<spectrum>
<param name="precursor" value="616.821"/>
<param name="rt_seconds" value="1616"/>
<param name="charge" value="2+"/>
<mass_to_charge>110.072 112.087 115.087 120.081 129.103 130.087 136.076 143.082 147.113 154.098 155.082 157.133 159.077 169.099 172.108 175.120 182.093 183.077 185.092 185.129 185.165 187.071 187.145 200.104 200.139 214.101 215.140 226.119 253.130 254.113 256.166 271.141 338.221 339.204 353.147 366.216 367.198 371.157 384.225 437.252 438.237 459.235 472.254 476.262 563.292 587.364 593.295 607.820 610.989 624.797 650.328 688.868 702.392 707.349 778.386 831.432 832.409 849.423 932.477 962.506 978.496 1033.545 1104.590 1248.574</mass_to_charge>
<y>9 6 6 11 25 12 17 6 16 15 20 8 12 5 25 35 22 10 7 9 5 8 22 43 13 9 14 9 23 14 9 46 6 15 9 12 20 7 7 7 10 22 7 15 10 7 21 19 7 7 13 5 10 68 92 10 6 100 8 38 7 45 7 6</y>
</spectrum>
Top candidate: QAALAAGSSPGFR
Reliability: near certain
Mods: none
Elemental formula: C53H85N17O17
Theoretical neutral mass: 1231.6309 Da
Cleavages seen: 10 of 12
Stretches of unproven order: P10-F12
Peaks accounted for:
- 112.087: immonium R-NH3
- 115.087: internal-AA-CO
- 120.081: immonium F
- 143.082: internal-AA
- 155.082: internal-PG
- 157.133: internal-AL-CO
- 172.108: a2
- 175.120: y1
- 182.093: b2-H2O
- 183.077: b2-NH3
- 185.092: internal-SP
- 185.129: internal-AL
- 200.104: b2
- 253.130: b3-H2O
- 254.113: b3-NH3
- 256.166: internal-AAL
- 271.141: b3
- 366.216: b4-H2O
- 367.198: b4-NH3
- 384.225: b4
- 437.252: b5-H2O
- 438.237: b5-NH3
- 459.235: y4-NH3
- 476.262: y4
- 563.292: y5
- 607.820: prec-H2O²⁺
- 650.328: y6
- 707.349: y7
- 778.386: y8
- 849.423: y9
- 962.506: y10
- 1033.545: y11
- 1104.590: y12

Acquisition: Sample: Triticum aestivum. Experimental condition: material: protoplasts; genotype: transient expression of TaSGT1-GFP; treatment: bait TaSGT1-GFP; time: 16 h after transfection; extract: immunoprecipitation eluate. Digestion: trypsin. The fragments were produced by HCD.